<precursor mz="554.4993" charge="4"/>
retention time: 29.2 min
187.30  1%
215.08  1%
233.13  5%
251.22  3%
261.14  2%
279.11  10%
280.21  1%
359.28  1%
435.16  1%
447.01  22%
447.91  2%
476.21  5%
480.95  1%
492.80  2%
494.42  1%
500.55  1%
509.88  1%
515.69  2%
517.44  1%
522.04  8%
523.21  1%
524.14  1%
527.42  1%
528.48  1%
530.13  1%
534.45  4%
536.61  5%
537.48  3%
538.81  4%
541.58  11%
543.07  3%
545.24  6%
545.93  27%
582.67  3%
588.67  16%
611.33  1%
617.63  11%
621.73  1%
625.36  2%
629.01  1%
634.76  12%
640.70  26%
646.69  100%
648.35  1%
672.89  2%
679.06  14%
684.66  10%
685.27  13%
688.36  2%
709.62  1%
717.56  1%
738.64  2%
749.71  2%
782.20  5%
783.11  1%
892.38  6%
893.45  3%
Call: YDSSSISSM(+15.99)HSYHSLQNQK (prob. 98%)
Modified residues: oxidation on M9
Calculated mass: 2213.9648 Da
Precursor mass error: +1.5 ppm
Neutral mass: 2213.968 Da
Residues whose order the peaks leave open: Y1-D2, S5-I6, S8-K19
Marked peaks: y17³⁺ (646.69), y15³⁺ (588.67), y16³⁺ (617.63), b2 (279.11), b5-H2O or y13³⁺ (522.04), y13²⁺ (782.20), a2 (251.22), a6 (625.36), y12³⁺ (492.80)

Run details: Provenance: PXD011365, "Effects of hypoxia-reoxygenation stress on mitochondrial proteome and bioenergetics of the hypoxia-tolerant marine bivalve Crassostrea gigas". The biological source of the sample is Magallana gigas. Sample details: material: gill mitochondria. Enzyme: trypsin. Tandem mass spectra were obtained by CID. MS2 resolution: low (0.5 m/z tolerance).